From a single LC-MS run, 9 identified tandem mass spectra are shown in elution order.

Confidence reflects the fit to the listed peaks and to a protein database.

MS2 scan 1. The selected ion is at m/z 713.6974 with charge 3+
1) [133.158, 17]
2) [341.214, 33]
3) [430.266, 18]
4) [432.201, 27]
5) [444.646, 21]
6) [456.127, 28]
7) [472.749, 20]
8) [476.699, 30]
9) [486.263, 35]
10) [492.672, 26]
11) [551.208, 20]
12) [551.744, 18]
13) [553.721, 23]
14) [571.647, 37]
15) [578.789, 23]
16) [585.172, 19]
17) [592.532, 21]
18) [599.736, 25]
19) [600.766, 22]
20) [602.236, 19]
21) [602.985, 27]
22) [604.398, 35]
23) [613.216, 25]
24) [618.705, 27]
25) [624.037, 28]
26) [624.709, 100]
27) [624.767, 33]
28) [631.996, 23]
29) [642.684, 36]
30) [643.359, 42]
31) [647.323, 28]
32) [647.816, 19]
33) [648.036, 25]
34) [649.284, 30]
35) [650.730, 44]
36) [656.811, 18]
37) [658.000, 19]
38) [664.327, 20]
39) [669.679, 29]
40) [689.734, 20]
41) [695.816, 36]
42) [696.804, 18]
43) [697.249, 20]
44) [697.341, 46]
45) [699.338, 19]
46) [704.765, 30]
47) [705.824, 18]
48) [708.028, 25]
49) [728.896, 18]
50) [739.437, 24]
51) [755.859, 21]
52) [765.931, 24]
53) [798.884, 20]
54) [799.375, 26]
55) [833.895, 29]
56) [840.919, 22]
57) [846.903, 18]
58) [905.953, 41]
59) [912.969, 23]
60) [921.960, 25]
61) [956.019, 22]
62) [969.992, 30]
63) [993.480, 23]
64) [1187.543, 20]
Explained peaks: 578.789 [y11++], 798.884 [y15++], 905.953 [y17++ +TI], 969.992 [y18++ +K], 430.266 [b4], 697.341 [b13++], 846.903 [y16-NH3++], 708.028 [parent-NH3+++]
Potential peptides: {"TVKTISHESGEHSAQGKTKN": 0.90}
Order not fixed by the main ion series: T1-V2, S6-S9, G10-S13, A14-N20

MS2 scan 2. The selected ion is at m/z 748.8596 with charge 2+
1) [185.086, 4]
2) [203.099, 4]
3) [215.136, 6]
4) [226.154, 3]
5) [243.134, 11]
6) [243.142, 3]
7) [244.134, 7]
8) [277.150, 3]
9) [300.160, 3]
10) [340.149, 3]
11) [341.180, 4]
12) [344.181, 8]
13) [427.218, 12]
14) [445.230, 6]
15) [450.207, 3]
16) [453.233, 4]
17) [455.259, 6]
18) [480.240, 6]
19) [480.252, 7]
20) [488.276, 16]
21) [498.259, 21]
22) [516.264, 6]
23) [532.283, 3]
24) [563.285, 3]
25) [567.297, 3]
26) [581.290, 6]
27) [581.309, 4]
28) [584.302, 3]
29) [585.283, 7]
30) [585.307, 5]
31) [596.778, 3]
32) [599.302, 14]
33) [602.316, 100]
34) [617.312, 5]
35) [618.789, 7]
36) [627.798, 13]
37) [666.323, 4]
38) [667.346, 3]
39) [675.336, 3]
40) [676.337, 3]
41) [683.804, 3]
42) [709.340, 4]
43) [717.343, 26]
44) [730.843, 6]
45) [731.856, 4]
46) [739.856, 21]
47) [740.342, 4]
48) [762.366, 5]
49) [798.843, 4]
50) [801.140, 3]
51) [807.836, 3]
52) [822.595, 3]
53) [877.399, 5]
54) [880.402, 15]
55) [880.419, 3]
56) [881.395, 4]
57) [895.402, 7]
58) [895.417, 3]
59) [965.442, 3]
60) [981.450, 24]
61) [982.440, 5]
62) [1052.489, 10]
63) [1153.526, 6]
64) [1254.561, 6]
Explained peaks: 602.316 [y5], 717.343 [y6 +D], 880.402 [y7 +Y], 981.450 [y8 +T], 1052.489 [y9 +A], 1153.526 [y10 +T], 1254.561 [y11 +T], 627.798 [y11++], 243.134 [b2 +LE], 344.181 [b3 +T], 445.230 [b4 +T], 516.264 [b5 +A], 617.312 [b6 +T], 895.402 [b8 +YD], 675.336 [b12++], 584.302 [y5-H2O], 585.283 [y5-NH3], 618.789 [y11-H2O++], 683.804 [y12-NH3++], 427.218 [b4-H2O], 498.259 [b5-H2O], 599.302 [b6-H2O], 762.366 [b7-H2O], 877.399 [b8-H2O], 666.323 [b12-H2O++], 215.136 [a2], 739.856 [parent-H2O++], 740.342 [parent-NH3++], 226.154 [PK internal], 341.180 [DPK internal], 455.259 [PKTQ internal]
Potential peptides: {"LETTATYDPKTQE": 0.99}
Order not fixed by the main ion series: L1-E2, P9-Q12

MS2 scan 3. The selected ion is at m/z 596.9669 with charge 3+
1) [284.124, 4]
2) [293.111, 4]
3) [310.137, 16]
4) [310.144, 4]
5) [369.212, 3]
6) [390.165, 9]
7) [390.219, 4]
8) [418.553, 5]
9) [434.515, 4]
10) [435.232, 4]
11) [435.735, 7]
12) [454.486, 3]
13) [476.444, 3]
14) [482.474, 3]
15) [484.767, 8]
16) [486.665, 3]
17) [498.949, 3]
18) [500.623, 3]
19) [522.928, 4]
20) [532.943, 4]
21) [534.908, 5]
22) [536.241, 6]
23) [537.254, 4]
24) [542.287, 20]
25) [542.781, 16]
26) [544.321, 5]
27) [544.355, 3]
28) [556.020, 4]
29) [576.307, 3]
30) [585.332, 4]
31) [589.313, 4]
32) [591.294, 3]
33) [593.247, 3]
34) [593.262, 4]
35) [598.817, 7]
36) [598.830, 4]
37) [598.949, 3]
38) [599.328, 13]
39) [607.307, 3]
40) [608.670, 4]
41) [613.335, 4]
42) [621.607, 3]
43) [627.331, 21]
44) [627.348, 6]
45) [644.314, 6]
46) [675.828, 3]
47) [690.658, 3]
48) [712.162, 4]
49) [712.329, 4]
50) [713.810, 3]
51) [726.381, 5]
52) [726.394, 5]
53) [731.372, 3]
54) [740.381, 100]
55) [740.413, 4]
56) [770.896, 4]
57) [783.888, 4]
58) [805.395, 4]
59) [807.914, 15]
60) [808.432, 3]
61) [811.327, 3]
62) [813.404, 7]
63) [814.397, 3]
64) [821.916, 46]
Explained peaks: 310.137 [y2 +YQ], 536.241 [y4 +PE], 593.262 [y5 +G], 435.232 [b9++], 484.767 [b10++ +V], 542.287 [b11++ +D], 598.817 [b12++ +I], 627.331 [b13++ +G], 740.381 [b15++ +PE], 821.916 [b16++ +Y], 293.111 [y2-NH3], 731.372 [b15-H2O++], 813.404 [b16-NH3++], 591.294 [parent-NH3+++], 284.124 [GPE internal], 390.165 [PEY internal]
Potential peptides: {"SKRQASGGPVDIGPEYQ": 0.90}
Order not fixed by the main ion series: S1-P9, P14-E15

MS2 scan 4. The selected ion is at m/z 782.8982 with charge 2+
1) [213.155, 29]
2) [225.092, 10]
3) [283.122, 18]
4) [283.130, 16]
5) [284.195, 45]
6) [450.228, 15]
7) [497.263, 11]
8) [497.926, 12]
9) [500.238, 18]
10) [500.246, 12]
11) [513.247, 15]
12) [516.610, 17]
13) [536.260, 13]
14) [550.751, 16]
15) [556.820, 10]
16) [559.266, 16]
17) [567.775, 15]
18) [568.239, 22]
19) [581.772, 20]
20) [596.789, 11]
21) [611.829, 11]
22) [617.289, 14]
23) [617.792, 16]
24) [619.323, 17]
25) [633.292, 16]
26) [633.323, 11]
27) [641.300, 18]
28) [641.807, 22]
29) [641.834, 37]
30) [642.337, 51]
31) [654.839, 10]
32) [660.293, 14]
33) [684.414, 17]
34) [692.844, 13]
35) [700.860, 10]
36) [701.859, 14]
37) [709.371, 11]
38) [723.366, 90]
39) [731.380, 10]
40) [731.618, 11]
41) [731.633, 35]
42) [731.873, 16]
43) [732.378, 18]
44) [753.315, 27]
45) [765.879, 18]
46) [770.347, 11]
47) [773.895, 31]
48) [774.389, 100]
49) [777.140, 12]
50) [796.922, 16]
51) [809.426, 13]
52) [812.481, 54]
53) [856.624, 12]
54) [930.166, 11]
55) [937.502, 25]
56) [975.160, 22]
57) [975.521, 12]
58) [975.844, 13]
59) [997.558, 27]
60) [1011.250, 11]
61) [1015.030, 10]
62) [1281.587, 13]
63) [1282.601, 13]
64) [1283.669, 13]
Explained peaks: 283.130 [y2 +YT], 568.239 [y5 +NGN], 753.315 [y7 +GQ], 1281.587 [y11], 641.300 [y11++], 284.195 [b3 +VLA], 684.414 [b6 +PRF], 812.481 [b7 +Q], 997.558 [b9 +GQ], 641.834 [b12++ +NGN], 723.366 [b13++ +Y], 633.323 [b12-NH3++], 773.895 [parent-H2O++], 774.389 [parent-NH3++], 641.807 [y11++ isotope], 642.337 [b12++ isotope], 1282.601 [y11 isotope]
Potential peptides: {"VLAPRFQGQNGNYT": 0.90}
Order not fixed by the main ion series: V1-A3, P4-F6, G8-Q9, N10-N12

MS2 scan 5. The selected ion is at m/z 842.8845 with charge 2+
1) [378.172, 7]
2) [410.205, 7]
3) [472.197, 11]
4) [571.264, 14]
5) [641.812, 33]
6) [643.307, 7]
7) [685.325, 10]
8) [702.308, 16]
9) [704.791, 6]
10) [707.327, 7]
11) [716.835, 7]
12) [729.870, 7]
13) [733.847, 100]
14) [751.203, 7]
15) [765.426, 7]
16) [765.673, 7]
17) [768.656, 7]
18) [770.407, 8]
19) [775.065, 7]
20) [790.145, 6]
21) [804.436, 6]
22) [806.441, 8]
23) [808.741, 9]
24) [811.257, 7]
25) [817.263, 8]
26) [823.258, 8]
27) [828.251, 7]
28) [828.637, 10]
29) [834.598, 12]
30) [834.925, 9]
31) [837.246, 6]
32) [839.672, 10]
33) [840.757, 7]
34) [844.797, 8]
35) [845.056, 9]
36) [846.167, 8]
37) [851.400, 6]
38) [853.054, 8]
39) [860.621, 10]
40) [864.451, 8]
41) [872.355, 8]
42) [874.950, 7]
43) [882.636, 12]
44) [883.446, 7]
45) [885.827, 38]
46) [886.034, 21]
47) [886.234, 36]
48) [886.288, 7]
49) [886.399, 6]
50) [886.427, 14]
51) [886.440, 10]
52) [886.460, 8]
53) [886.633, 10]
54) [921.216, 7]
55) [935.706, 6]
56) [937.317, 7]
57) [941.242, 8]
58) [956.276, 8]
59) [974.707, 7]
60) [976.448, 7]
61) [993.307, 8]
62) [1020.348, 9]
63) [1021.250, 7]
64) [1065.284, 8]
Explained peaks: 472.197 [y4], 571.264 [y5 +V], 702.308 [y6 +M], 641.812 [y11++], 685.325 [y12++ +S], 733.847 [y13++ +P], 410.205 [PSPQ internal]
Potential peptides: {"SMPSPQQQVMVGQMH": 0.90}
Order not fixed by the main ion series: S1-M2, P5-V9, G12-H15

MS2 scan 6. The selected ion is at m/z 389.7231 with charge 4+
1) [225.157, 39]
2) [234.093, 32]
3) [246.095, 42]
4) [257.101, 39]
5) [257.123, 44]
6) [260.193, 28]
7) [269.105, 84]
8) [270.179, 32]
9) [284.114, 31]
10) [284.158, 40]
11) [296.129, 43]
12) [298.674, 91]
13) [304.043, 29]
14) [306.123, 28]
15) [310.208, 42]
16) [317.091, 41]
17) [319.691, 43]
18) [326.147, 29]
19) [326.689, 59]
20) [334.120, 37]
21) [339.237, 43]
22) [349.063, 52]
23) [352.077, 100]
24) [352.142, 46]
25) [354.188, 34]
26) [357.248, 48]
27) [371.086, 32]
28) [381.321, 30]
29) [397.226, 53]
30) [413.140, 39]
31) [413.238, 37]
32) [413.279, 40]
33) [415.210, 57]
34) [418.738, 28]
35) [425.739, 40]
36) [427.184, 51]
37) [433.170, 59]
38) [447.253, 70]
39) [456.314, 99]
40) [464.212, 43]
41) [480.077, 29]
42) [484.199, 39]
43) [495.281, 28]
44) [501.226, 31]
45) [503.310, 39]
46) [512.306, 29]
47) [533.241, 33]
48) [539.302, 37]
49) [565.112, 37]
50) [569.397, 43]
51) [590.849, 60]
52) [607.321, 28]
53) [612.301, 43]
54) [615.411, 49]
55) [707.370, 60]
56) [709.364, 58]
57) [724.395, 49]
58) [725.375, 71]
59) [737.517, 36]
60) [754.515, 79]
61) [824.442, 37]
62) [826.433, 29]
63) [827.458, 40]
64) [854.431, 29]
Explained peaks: 260.193 [y2 +LK], 357.248 [y3 +P], 456.314 [y4 +V], 569.397 [y5 +L], 754.515 [y7 +GK], 590.849 [y11++], 339.237 [y3-H2O]
Potential peptides: {"EVFTGHMGKLVPLK": 0.90}
Order not fixed by the main ion series: E1-F3, T4-M7, G8-K9, L13-K14

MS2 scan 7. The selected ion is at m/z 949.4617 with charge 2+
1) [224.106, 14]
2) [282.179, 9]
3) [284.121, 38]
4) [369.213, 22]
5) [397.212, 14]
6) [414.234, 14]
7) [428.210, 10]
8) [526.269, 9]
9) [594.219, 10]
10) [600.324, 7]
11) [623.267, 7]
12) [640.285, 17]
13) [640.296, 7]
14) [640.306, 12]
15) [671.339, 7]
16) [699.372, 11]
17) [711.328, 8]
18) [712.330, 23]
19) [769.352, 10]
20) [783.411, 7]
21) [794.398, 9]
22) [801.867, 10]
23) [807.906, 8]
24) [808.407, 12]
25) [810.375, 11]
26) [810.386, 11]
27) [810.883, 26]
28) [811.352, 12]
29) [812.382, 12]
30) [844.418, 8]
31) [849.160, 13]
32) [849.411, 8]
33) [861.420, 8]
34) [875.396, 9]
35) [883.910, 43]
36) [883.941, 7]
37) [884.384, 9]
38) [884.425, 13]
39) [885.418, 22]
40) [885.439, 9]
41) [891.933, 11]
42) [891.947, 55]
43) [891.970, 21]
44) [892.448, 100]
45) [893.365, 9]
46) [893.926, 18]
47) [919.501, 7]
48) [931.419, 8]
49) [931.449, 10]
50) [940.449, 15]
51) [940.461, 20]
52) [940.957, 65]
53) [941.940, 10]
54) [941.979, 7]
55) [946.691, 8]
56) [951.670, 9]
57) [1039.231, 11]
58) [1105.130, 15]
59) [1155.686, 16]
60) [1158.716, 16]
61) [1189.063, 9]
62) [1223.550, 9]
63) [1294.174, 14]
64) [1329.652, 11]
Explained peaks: 699.372 [y5], 807.906 [y14++], 891.947 [y16++ +PA], 284.121 [b3 +DPA], 397.212 [b4 +L], 640.296 [b6 +QD], 711.328 [b7 +A], 810.386 [b15++], 883.910 [b16++ +F], 623.267 [b6-NH3], 801.867 [b15-NH3++], 875.396 [b16-NH3++], 369.213 [a4], 940.461 [parent-H2O++], 940.957 [parent-NH3++], 282.179 [PAL internal], 808.407 [y14++ isotope], 892.448 [y16++ isotope]
Potential peptides: {"DPALQDAGDTSKKEYFI": 0.99}
Order not fixed by the main ion series: P2-A3, Q5-D6, G8-K12, K13-Y15

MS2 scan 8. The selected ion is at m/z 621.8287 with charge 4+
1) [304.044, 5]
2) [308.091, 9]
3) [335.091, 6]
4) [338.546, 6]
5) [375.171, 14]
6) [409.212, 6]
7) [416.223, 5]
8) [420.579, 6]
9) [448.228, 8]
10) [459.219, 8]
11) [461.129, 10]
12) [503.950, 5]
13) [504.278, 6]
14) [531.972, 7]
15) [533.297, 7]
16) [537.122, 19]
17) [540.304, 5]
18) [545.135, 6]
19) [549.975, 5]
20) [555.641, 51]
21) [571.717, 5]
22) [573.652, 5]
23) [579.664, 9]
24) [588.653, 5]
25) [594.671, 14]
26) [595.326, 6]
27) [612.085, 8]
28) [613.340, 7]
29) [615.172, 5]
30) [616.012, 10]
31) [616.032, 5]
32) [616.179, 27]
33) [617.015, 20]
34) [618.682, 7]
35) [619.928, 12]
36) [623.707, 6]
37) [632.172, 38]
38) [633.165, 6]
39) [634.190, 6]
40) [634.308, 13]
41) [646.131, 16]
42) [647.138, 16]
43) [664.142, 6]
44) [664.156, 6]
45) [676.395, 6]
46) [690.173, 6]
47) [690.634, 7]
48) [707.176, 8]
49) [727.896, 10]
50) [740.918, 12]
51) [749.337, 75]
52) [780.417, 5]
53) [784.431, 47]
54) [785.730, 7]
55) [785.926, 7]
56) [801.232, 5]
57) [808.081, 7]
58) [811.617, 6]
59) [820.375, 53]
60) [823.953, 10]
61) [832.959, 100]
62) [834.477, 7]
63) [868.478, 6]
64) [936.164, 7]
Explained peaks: 676.395 [y10++], 740.918 [y11++ +E], 784.431 [y12++ +S], 832.959 [y13++ +P], 555.641 [y13+++], 868.478 [y14++ +A], 634.308 [b5], 749.337 [b6 +D], 375.171 [b6++], 820.375 [b7 +A], 459.219 [b8++ +P], 823.953 [y13-H2O++], 540.304 [PSELL internal]
Potential peptides: {"FRWSGDAPSELLRKFRNYEI": 0.90}
Order not fixed by the main ion series: F1-G5, L11-I20

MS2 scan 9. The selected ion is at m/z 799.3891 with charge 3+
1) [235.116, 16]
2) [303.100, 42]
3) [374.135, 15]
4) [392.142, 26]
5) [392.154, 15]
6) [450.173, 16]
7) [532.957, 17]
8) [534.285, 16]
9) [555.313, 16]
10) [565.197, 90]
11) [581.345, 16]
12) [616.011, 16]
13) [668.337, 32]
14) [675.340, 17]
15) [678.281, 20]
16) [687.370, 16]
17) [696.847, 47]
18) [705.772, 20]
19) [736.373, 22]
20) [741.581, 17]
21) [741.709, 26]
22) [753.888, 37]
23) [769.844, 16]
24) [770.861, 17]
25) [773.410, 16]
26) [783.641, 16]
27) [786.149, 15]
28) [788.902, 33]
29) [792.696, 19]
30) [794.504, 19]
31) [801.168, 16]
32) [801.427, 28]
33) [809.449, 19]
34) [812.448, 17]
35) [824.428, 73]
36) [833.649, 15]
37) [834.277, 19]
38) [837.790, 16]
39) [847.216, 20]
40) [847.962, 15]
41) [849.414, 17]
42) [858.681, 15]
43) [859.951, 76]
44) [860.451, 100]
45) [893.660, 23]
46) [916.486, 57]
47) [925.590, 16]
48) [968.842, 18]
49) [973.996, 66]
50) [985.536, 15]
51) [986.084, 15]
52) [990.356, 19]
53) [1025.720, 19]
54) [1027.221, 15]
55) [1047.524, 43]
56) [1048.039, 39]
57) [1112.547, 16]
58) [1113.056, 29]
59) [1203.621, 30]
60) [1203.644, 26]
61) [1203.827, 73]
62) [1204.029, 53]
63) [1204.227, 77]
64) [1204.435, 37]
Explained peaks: 668.337 [y14++], 696.847 [y15++ +G], 788.902 [y17++ +AL], 824.428 [y18++ +A], 859.951 [y19++ +A], 916.486 [y20++ +L], 973.996 [y21++ +D], 1047.524 [y22++ +F], 741.709 [y23+++ +E], 303.100 [b2 +(ac)-ME], 450.173 [b3 +F], 565.197 [b4 +D], 678.281 [b5 +L], 860.451 [y19++ isotope]
Potential peptides: {"(ac)-MEFDLAAALGPGSKKPEGAGHVGD": 0.90}
Order not fixed by the main ion series: A8-L9, P11-D24

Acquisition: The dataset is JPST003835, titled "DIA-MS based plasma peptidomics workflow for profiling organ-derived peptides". Material from Mus musculus was analysed. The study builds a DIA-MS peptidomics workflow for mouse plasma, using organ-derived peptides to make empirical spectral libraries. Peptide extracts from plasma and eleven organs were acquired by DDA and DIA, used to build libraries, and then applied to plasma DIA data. Sample conditions: material: kidney; extract: endogenous peptide extract. Peptides analyzed as is, no protease digest. For these measurements the instrument was timsTOF HT.